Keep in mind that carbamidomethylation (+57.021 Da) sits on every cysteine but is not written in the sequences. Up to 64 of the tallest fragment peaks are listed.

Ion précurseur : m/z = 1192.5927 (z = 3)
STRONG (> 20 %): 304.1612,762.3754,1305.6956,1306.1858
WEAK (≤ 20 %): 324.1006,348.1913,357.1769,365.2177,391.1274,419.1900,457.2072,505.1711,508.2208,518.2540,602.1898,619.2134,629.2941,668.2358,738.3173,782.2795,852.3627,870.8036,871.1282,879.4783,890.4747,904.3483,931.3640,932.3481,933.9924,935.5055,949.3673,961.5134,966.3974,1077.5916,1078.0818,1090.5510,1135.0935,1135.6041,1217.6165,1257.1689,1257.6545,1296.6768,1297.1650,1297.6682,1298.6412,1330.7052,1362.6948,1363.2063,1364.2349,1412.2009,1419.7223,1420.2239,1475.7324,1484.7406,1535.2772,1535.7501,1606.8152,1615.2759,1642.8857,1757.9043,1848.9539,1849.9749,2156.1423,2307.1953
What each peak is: 304.1612 (y2 +ER) | 419.1900 (y3 +D) | 518.2540 (y4 +V) | 762.3754 (y6 +PF) | 890.4747 (y7 +K) | 961.5134 (y8 +A) | 1217.6165 (y10 +QQ) | 1330.7052 (y11 +L) | 1642.8857 (y14 +AQL) | 935.5055 (y16²⁺ +LN) | 1077.5916 (y19²⁺ +NGL) | 1135.0935 (y20²⁺ +D) | 1257.1689 (y22²⁺ +PF) | 1305.6956 (y23²⁺ +P) | 1362.6948 (y24²⁺ +N) | 1419.7223 (y25²⁺ +N) | 348.1913 (b3 +ALY) | 508.2208 (b4 +C) | 738.3173 (b6 +TE) | 852.3627 (b7 +N) | 966.3974 (b8 +N) | 1296.6768 (y23-H2O²⁺) | 1297.1650 (y23-NH3²⁺) | 1475.7324 (y26-NH3²⁺) | 949.3673 (b8-NH3) | 324.1006 (int(YC)) | 391.1274 (int(CTE)) | 457.2072 (int(PPFD)) | 505.1711 (int(CTEN)) | 1135.6041 (y20²⁺ iso1) | 1297.6682 (y23-NH3²⁺ iso1) | 1306.1858 (y23²⁺ iso1) | 1363.2063 (y24²⁺ iso1)
Candidate: ALYCTENNPPFDNGLLNAQLLQQAKPFVDER
Chance of being right: 0.99
Close rivals: none
Modified residues: only the fixed ones
Molecular formula: C158H243N43O50S
Monoisotopic mass: 3574.7515 Da
Matched intensity: 79%
From protein: Glutamate synthase [NADPH] large chain (gltB, P09831)
Measured neutral mass: 3574.756 Da
Residues the ladder does not order: A1-Y3, T5-E6, P10-F11, N13-L15, L16-N17, A18-L20, P26-F27, E30-R31

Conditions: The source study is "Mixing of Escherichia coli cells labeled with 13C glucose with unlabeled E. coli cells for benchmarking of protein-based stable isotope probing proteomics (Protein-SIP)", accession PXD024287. Biological source: Escherichia coli. The sample: strain: K-12; material: cell pellet; medium: M9 minimal medium with glucose. The enzyme used for digestion was trypsin. Instrument: Q Exactive Plus; fragmentation: HCD.